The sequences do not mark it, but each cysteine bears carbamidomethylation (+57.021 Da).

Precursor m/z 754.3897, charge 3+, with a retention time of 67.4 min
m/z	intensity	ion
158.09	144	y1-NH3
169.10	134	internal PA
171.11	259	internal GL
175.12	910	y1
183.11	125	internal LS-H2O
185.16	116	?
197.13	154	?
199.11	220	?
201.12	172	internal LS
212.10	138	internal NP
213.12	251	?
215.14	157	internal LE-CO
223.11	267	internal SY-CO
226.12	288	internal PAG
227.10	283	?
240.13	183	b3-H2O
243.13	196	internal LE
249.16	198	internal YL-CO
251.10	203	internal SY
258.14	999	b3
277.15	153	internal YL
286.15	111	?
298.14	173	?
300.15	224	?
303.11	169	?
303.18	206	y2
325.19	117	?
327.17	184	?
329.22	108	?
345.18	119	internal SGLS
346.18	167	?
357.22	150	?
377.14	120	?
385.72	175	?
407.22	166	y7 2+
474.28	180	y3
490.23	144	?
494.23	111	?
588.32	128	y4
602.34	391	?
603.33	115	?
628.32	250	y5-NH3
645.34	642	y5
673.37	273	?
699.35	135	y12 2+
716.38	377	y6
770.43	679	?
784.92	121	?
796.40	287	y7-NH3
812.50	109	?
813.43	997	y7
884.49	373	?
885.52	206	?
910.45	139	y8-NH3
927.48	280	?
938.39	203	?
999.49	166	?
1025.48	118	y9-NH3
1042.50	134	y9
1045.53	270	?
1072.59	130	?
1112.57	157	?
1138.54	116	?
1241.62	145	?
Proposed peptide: SGLVSGLSYLELDNPAGNK(+43.01)QR - high
Formula: C96H157N29O34; Calculated mass: 2260.1448 Da; Matched intensity: 56%; Bonds covered: 10 of 20; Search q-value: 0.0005; Protein match: Complement component C7 (C7, A0ABM5D1R9); Stretches of unproven order: S1-L3, V4-Y9, L10-L12, D13-N14

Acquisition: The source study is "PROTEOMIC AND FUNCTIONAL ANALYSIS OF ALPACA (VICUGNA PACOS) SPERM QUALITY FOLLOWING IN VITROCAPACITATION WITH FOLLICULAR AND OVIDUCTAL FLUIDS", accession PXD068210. The biological source of the sample is Vicugna pacos. The sample: material: follicular fluid; time: preovulatory (7-9 mm follicles). Digestion enzyme: trypsin. Measured on Q Exactive (HCD).